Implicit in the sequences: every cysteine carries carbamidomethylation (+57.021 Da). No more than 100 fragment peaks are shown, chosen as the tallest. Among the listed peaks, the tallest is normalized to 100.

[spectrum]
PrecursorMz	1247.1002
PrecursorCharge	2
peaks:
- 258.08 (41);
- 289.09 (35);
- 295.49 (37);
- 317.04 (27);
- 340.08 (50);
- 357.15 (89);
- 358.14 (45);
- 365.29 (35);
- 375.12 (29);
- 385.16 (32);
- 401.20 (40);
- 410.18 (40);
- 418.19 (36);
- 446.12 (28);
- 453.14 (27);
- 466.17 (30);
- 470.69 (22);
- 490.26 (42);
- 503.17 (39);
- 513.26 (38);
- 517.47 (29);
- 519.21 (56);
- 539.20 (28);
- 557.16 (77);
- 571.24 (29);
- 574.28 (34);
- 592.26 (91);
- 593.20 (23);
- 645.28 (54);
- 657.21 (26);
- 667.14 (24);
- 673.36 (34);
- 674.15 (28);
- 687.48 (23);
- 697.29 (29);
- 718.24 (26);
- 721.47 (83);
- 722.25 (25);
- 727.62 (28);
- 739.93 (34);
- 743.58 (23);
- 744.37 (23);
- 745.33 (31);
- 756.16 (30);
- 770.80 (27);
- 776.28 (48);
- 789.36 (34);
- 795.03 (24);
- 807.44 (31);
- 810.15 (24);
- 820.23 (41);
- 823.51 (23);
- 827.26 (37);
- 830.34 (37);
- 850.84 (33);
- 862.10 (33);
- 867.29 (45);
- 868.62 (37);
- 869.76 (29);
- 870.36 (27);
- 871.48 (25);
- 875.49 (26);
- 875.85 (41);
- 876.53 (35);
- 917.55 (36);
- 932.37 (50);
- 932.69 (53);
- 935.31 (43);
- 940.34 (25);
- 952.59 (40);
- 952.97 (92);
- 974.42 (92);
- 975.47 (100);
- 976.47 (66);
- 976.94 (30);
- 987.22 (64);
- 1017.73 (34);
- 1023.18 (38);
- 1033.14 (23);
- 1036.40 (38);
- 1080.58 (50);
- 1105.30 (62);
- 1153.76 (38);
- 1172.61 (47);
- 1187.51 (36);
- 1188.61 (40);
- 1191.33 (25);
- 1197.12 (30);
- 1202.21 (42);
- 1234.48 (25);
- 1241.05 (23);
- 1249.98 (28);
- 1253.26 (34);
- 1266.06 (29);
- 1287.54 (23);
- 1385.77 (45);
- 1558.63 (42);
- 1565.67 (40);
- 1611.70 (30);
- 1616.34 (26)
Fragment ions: {"y6": 592.26, "y7 +E": 721.47, "y9 +PV": 917.55, "y10 +G": 974.42, "y12 +NV": 1187.51, "b2 +CP": 258.08, "b3 +V": 357.15, "b5 +CG": 574.28, "b6 +V": 673.36, "b9 +STA": 932.37, "y6+i": 593.20}
Top hit: CPVCGVSTAQFVNVGPVEGPSGFK (prob. 0.99)
Calculated mass: 2492.1828 Da
Precursor mass error: +1.2 ppm
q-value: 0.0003
Source protein: Rubredoxin (Tery_3502, Q10YT2)
Protein positions: 51-74
Observed mass: 2492.186 Da
Order not fixed by the main ion series: C1-P2, C4-G5, S7-A9, Q10-V12, N13-V14, P16-V17, G19-K24

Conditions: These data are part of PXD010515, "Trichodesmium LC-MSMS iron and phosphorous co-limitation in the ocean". The origin of the sample is Trichodesmium erythraeum IMS101. Experimental condition: strain: IMS101. Proteins were subjected to digestion with trypsin. Which instrument? Orbitrap Fusion. MS2 resolution: low (0.5 m/z tolerance).